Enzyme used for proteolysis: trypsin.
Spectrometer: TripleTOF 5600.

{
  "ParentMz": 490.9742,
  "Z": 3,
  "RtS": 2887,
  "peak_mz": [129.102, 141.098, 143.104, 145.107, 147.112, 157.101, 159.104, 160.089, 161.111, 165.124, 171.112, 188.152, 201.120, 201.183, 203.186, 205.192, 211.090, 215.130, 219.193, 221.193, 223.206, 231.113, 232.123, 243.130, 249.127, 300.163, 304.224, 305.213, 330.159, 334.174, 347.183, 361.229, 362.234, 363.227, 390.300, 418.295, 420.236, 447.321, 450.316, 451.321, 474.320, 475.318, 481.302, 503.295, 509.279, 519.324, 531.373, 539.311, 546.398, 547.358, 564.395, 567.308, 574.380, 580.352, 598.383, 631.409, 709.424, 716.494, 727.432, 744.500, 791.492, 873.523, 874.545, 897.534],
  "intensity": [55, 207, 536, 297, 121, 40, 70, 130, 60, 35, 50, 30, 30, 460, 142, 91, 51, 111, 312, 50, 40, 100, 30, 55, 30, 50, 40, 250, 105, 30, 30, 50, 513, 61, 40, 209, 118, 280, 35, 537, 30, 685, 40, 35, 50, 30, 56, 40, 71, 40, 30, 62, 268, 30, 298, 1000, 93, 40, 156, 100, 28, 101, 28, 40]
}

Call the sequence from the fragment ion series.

Precursor m/z = 490.9742, charge = 3+, neutral mass = 1469.901 Da.

The y ions, taken from the C-terminus, build up from water plus a proton (19.018):
y1 451.321: +432.303 = K(+304.21)
y2 598.383: +147.062 = F
y3 727.432: +129.049 = E
y5 897.534: +170.102 = a mass that would fit A + V, or G + L/I
The gap from the last y ion to the whole peptide (MH+) is 573.37, which corresponds to a mass that would fit L/I + R, after taking off the terminal +304.21

b-ion series, N-terminus onward, starting at 1.007 (a proton):
b1 362.234: +361.227 = G with the terminal +304.21
b2 475.318: +113.084 = L/I
b3 574.380: +99.062 = V
b4 631.409: +57.029 = G
b5 744.500: +113.091 = L/I
b6 873.523: +129.023 = E
Gap from the last b ion to MH+ - H2O: 579.37 = a mass that would fit F + K(+304.21)

The match is the peptide [+304.2054]-GLVGIEFK[+304.2054]. Its calculated mass is 1469.907 Da. Caveat: nothing in these steps tells L from I.

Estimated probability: 0.99
Peak labels: {"b(4)": 631.409, "b(2)": 475.318, "y(1)": 451.321, "b(1)": 362.234, "y(2)": 598.383, "a(2)": 447.321, "b(3)": 574.380, "tag ion": 305.213, "y(3)": 727.432, "b(6)": 873.523, "b(5)": 744.500, "y(3)-H2O": 709.424, "a(3)": 546.398, "int(GI)": 171.112, "a(5)": 716.494, "y(5)": 897.534}